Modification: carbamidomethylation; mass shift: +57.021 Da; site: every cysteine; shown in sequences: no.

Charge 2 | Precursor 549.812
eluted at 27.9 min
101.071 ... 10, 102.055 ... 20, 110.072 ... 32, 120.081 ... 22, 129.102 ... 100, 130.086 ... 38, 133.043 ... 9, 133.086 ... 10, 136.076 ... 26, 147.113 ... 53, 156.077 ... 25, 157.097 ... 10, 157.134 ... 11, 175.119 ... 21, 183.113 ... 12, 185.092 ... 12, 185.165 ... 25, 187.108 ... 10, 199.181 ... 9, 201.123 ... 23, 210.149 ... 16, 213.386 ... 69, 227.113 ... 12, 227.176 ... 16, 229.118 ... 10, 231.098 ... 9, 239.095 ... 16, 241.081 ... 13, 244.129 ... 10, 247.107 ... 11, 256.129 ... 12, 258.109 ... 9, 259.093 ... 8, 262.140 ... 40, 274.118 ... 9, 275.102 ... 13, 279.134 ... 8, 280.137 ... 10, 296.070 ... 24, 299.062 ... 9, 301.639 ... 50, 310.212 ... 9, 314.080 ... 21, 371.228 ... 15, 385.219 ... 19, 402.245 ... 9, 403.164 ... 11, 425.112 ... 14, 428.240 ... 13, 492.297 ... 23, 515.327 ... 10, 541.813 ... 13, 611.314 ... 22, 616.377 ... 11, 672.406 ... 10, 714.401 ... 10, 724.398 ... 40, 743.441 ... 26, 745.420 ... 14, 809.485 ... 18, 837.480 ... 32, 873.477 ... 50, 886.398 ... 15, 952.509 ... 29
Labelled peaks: 147.11 y1 | 262.14 y2 | 714.40 y6 | 492.30 y8^2 | 229.12 b2 | 385.22 b3 | 611.31 b5 | 724.40 b6 | 837.48 b7 | 952.51 b8 | 129.10 y1-H2O | 130.09 y1-NH3 | 244.13 y2-H2O | 201.12 a2 | 809.49 a7 | 102.06 Imm-E
Candidate sequences:
#1 DLRPELLDK, 0.99
Modifications: none
Molecular formula: C48H83N13O16
Monoisotopic mass: 1097.6081 Da
Share of listed intensity explained: 38%
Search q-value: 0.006

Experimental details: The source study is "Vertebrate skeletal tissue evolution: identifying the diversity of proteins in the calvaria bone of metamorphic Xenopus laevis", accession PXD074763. In terms of species, the sample is from Xenopus laevis. Experimental condition: material: calvaria bone (frontoparietal); time: stage NF60 (metamorphic tadpole). The proteins were cleaved with trypsin. Instrument used: Q Exactive HF-X. Fragmentation used: HCD.